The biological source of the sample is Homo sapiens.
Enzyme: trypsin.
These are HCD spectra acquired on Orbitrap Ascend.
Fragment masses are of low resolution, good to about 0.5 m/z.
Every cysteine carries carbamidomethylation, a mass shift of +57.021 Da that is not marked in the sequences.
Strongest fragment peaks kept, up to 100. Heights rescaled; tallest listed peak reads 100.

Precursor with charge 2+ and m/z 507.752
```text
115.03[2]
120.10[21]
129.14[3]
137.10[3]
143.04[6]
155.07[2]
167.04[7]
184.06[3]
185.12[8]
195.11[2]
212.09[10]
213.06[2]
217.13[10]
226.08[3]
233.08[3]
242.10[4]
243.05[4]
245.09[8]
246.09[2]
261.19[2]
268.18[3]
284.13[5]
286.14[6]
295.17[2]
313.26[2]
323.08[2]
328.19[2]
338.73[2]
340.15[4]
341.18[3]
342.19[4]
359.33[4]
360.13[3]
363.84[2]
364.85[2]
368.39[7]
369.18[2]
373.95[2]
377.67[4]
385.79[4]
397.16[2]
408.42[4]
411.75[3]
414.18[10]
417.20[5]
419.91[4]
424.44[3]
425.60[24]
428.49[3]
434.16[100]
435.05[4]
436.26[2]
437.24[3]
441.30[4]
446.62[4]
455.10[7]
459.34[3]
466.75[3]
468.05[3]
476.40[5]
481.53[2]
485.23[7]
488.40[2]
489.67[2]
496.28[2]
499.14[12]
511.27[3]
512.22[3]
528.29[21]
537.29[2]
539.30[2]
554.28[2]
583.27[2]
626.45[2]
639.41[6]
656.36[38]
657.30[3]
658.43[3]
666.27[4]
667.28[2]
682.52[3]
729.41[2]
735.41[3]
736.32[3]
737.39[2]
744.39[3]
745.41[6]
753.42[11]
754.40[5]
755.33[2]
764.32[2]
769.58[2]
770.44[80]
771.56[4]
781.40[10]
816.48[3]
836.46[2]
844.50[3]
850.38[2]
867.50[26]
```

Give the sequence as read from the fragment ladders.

The precursor has m/z 507.752 and charge 2+, which gives a neutral mass of 1013.489 Da.

In the y series, reading runs from the C-terminus and begins at water plus a proton (19.018):
y? 185.12: +166.10 = a stretch that the mass alone does not identify
y? 286.14: +101.02 = T
y? 414.18: +128.04 = K/Q
y? 528.29: +114.11 = N
y? 656.36: +128.07 = K/Q
y? 770.44: +114.08 = N
y? 867.50: +97.06 = P
Whole peptide (MH+) minus the last y ion: 147.00 = F

Here is the b series, read from the N-terminus and starting from a proton (1.007):
b2 245.09: +244.08 = possibly D + E, or F + P, or L/I + M, or M(+15.99) + P
b? 729.41: +484.32 = a stretch that the mass alone does not identify
Last b ion to MH+ minus water: 267.08 = a stretch that the mass alone does not identify

Partial sequence: FPN(K/Q)N(K/Q)T(166.10 Da).

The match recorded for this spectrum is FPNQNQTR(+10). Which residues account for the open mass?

166.10 Da is R(+10), whose residues add up to 166.109.
Its calculated mass is 1013.492 Da, and the precursor gives 1013.489.

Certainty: 99%
Labelled peaks: 185.12 (y1); 217.13 (a2); 245.09 (b2); 268.18 (y2-H2O); 286.14 (y2); 342.19 (b3-NH3); 414.18 (y3); 434.16 (y7++); 511.27 (y4-NH3); 528.29 (y4); 583.27 (b5-H2O); 656.36 (y5); 657.30 (y5 isotope); 729.41 (b6); 753.42 (y6-NH3); 754.40 (y6-NH3 isotope); 770.44 (y6); 771.56 (y6 isotope); 867.50 (y7)